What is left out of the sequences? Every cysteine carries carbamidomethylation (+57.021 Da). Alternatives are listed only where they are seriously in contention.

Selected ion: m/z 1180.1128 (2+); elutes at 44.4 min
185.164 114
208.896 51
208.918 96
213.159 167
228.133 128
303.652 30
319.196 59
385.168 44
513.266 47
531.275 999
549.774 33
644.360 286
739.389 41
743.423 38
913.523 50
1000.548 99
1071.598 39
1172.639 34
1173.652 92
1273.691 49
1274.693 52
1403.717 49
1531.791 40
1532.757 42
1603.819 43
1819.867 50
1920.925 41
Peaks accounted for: y5 (531.275) | y6 (644.360) | b2 (213.159) | internal-VQ (228.133) | a2 (185.164) | y10 (1000.548) | y3 (319.196) | y13 M+1 (1274.693) | y9 (913.523) | y13 (1273.691) | y5-18 (513.266) | internal-PDTA (385.168) | b7-18 (739.389) | y15 (1531.791) | y11 (1071.598) | y7 (743.423) | y12 (1172.639)
Assignment: IVVQTSEAEETTASGLVIPDTAK
Match confidence: 99%
Calculated mass: 2358.2166 Da
Intensity explained: 81%
Bonds covered: 11 of 22
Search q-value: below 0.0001
Protein: Co-chaperonin GroES (groES, A0A9R0U660)
Order not fixed by the main ion series: I1-V2, V3-A8, G15-L16, P19-D20, T21-K23

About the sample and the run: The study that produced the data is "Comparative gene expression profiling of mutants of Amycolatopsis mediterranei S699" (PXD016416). This one is from Amycolatopsis mediterranei S699. The proteins were cleaved with trypsin. Note that the instrument was Q Exactive.